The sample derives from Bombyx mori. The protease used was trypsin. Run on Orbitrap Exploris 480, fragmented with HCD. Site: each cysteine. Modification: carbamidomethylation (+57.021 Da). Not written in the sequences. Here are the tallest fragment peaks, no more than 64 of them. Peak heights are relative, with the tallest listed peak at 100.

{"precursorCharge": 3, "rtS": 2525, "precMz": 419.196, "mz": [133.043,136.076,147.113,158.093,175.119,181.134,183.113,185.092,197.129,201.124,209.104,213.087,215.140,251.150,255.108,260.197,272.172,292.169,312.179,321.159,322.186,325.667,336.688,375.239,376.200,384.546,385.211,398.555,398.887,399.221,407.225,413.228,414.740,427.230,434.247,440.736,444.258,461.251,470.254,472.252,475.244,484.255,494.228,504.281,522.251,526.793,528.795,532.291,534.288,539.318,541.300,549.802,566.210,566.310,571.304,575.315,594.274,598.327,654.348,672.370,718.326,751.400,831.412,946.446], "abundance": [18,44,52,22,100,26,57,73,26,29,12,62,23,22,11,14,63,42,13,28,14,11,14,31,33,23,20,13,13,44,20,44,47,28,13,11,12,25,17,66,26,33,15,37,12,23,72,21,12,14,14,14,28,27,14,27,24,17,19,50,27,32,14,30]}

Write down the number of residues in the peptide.
Peptide length = 10 residues.

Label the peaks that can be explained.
{"y1": 175.119, "y2": 312.179, "y3": 475.244, "y5": 718.326, "y6": 831.412, "y7": 946.446, "y8++": 522.251, "b2": 213.087, "y1-NH3": 158.093, "a2": 185.092, "imm Y": 136.076}

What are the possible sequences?
1. DPPDINEYHR - 99%

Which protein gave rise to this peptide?
Adenosine deaminase (ADGF, A7BEX8), residues 17 to 26.

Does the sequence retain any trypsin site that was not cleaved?
There are none.

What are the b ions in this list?
b2.